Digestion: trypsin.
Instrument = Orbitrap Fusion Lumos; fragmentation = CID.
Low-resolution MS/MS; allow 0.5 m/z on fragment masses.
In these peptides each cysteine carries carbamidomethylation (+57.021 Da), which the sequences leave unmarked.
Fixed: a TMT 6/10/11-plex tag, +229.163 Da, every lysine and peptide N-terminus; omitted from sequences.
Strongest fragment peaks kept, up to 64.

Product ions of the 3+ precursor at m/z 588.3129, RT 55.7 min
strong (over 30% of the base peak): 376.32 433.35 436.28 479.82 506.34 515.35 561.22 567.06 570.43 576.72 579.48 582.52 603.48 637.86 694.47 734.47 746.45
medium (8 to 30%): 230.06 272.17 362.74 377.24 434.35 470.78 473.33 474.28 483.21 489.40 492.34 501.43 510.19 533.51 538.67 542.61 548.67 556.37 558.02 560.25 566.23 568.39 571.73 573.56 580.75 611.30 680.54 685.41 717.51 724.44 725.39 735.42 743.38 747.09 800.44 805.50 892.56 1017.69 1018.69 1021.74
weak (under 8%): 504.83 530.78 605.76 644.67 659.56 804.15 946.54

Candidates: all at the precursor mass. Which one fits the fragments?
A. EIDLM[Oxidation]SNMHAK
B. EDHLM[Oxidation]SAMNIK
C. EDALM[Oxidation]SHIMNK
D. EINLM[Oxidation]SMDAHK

B, peptide EDHLM[Oxidation]SAMNIK.

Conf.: very strong, 99%
Peaks accounted for: b4++ 362.74, y1+ 376.32, y1+ isotope 377.24, b5++ 436.28, b6-H2O++ 470.78, b2+ 474.28, b6++ 479.82, y2+ 489.40, b7-H2O++ 506.34, b7++ 515.35, y8++ 576.72, b8++ 580.75, precursor-H2O+++ 582.52, y3+ 603.48, b3+ 611.30, b9++ 637.86, b10-H2O++ 685.41, b10++ 694.47, b4+ 724.44, y4+ 734.47, y4+ isotope 735.42, y5+ 805.50, y6+ 892.56